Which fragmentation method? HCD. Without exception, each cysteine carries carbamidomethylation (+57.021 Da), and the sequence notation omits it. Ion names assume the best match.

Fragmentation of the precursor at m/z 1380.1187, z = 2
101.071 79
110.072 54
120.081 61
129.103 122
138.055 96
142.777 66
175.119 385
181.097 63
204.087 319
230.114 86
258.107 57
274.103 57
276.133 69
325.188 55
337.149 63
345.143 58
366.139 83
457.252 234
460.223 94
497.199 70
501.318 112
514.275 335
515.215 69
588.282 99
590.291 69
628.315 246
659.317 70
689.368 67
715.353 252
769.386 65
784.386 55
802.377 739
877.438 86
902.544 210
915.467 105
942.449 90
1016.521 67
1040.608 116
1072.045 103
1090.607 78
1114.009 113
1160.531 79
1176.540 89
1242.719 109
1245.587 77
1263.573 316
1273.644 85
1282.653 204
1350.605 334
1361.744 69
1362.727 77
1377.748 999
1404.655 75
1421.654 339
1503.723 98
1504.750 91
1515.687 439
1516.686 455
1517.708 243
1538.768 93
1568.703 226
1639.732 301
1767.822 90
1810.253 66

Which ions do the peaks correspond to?
* 802.377 = y(8)
* 175.119 = y(1)
* 1421.654 = y(14)
* 514.275 = y(5)
* 1350.605 = y(13)
* 1263.573 = y(12)
* 1639.732 = y(16)
* 715.353 = y(7)
* 628.315 = y(6)
* 457.252 = y(4)
* 1568.703 = y(15)
* 1114.009 = y(21)^2
* 915.467 = y(9)
* 1767.822 = y(17)
* 1176.540 = y(11)
* 230.114 = a(3)
* 101.071 = Q immonium
* 1245.587 = y(12)-18
* 659.317 = PSFQQA internal
* 276.133 = FQ internal
* 515.215 = b(6)-18
* 1016.521 = y(10)
* 120.081 = F immonium
* 345.143 = b(4)
* 258.107 = b(3)
* 274.103 = DAS internal

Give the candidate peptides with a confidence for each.
ADASSTPSFQQAFASSCTISSNGPGQR (confident)

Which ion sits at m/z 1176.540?
Ion: y(11). m/z: 1176.540. Corresponds to the last 11 residues (CTISSNGPGQR), charge 1+.